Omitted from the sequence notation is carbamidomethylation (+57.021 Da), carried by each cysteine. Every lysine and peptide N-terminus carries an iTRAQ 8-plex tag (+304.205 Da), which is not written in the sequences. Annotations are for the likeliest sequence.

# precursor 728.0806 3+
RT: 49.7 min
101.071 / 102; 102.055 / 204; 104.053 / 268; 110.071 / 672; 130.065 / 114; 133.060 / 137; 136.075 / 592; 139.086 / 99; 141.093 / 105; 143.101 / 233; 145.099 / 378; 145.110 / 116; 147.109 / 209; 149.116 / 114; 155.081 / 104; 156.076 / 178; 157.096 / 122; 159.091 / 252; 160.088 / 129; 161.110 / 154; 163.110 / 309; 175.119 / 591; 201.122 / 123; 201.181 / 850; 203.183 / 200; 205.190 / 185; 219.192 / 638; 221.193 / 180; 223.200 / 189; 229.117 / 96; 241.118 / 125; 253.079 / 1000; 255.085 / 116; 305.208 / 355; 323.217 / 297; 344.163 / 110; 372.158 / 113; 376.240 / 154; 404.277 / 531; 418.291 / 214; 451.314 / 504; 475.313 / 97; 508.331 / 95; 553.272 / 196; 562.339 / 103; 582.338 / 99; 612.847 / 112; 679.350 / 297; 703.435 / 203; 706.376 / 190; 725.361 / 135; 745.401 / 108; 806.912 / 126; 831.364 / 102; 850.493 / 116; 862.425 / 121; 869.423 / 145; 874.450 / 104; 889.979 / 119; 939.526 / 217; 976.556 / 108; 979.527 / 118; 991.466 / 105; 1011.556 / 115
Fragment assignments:
mz,ion
136.08,imm(Y)
175.12,y1
404.28,b1
102.06,imm(E)
889.98,y11^2+
745.40,y5
874.45,y6
582.34,y4
First choice: VTLEEKEYFLFR
P(correct): 90%
Calculated mass: 2181.2295 Da | Precursor error: -4.4 ppm | Matched intensity: 16% | Bond coverage: 5 of 11 | Observed mass: 2181.220 Da | Order not fixed by the main ion series: T2-K6, F9-F11

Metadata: Source species: Penaeus vannamei. Experimental condition: material: hepatopancreas; treatment: white spot syndrome virus infection; time: 12 h post infection. Digested with trypsin. Instrument for these spectra: Q Exactive HF.